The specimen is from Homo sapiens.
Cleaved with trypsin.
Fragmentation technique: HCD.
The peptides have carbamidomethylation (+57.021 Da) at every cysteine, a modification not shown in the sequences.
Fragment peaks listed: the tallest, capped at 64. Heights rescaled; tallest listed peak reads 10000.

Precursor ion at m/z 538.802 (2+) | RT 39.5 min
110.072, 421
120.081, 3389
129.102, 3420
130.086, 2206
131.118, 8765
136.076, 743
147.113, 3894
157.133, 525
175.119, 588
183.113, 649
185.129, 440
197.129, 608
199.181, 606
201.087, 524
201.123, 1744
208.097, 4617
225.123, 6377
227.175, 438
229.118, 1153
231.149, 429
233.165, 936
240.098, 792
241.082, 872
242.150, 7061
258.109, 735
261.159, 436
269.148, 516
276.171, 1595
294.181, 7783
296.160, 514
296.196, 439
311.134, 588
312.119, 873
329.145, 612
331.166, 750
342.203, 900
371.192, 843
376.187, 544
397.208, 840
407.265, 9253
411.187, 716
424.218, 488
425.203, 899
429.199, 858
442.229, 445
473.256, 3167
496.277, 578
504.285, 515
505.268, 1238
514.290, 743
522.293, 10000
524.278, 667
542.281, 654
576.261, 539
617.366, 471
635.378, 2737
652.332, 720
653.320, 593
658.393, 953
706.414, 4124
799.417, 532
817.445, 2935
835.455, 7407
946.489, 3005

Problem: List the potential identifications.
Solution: LQEALN[Deamidated]LFK, confident

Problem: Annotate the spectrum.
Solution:
y1+	147.11
y2+	294.18
y3+	407.27
y4+	522.29
y5+	635.38
y6+	706.41
y7+	835.46
b2+	242.15
b3+	371.19
b4+	442.23
y1-H2O+	129.10
y1-NH3+	130.09
y2-H2O+	276.17
y4-H2O+	504.29
y4-NH3+	505.27
y7-H2O+	817.45
y8-NH3+	946.49
y8-H2O++	473.26
b2-NH3+	225.12
b4-H2O+	424.22
b4-NH3+	425.20
b6-H2O+	652.33
b6-NH3+	653.32
int(AL-CO)	157.13
int(AL)	185.13
int(EA)	201.09
int(LN[Deamidated]-CO)	201.12
int(LN[Deamidated])	229.12
int(LF-CO)	233.17
int(QE-H2O)	240.10
int(QE)	258.11
int(LF)	261.16
int(QEA-H2O)	311.13
int(QEA)	329.15
int(LN[Deamidated]L)	342.20
int(N[Deamidated]LF)	376.19
int(EALN[Deamidated])	429.20
imm. F	120.08